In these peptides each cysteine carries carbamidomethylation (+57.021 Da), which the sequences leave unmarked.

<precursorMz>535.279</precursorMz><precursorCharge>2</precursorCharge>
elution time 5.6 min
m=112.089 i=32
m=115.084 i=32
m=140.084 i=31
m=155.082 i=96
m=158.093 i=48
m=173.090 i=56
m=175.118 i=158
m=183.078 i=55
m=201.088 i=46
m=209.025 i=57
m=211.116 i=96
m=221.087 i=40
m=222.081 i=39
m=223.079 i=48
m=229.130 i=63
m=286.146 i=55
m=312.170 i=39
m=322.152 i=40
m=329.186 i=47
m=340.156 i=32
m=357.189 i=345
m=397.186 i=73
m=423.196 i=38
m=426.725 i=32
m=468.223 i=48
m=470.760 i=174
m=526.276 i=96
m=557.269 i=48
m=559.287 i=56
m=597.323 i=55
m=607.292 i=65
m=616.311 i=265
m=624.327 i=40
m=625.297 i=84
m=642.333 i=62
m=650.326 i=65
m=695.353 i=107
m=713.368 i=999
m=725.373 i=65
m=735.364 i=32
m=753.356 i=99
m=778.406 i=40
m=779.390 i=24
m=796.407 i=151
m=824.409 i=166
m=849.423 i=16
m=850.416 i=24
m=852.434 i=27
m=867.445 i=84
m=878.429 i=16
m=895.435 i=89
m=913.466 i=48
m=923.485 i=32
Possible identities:
  EARPGGGQAAR: high, 99%
Modifications: none | Formula: C42H72N18O15 | Monoisotopic mass: 1068.5425 Da | Explained intensity: 72% | Species: Oryctolagus cuniculus | Order not fixed by the main ion series: none
Matched peaks:
- 155.08: internal PG
- 158.09: y1-17
- 173.09: a2
- 175.12: y1
- 183.08: b2-18
- 201.09: b2
- 229.13: y2-17
- 340.16: b3-17
- 357.19: b3
- 426.73: y9-17^2
- 470.76: y10^2
- 526.28: p-18^2
- 559.29: y6
- 607.29: b7-18
- 616.31: y7
- 625.30: b7
- 713.37: y8
- 735.36: b8-18
- 753.36: b8
- 796.41: a9
- 824.41: b9
- 852.43: y9-17
- 867.45: a10
- 878.43: b10-17
- 895.44: b10
- 923.49: y10-17

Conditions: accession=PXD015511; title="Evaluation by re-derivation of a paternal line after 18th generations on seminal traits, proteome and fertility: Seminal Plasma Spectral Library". The sample was taken from Oryctolagus cuniculus. Digestion was done with trypsin. MS/MS acquired on TripleTOF 5600.